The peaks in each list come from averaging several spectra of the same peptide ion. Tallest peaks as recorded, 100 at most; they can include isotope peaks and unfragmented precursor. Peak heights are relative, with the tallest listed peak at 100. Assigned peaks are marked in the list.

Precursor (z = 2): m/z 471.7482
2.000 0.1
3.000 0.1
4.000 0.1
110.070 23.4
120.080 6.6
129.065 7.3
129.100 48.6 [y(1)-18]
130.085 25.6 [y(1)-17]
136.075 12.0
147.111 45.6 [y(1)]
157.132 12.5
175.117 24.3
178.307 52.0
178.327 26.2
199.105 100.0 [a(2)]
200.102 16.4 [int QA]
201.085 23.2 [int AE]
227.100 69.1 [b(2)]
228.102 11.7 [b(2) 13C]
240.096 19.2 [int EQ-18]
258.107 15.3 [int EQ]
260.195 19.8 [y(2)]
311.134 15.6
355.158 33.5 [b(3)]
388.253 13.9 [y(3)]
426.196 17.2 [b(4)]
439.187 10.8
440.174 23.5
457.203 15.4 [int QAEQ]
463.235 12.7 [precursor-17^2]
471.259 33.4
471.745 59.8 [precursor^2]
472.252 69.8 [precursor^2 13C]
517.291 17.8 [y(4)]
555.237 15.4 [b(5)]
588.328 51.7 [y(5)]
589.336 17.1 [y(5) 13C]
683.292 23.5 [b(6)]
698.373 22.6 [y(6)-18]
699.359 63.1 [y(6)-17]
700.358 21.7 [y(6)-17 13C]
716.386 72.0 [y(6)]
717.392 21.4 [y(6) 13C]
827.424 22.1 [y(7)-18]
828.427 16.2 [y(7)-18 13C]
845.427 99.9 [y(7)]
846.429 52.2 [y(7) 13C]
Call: PEQAEQIK 0.99
Mods: none; Elemental formula: C40H67N11O15; Calculated monoisotopic mass: 941.4818 Da; Bonds covered: 7 of 7; Source protein: Oxygen-insensitive NAD(P)H nitroreductase (nfsB, P38489); Position in protein: 24-31; Protein's organism: Escherichia coli; Order not fixed by the main ion series: none

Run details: The origin of the sample is Escherichia coli. Which fragmentation method? HCD.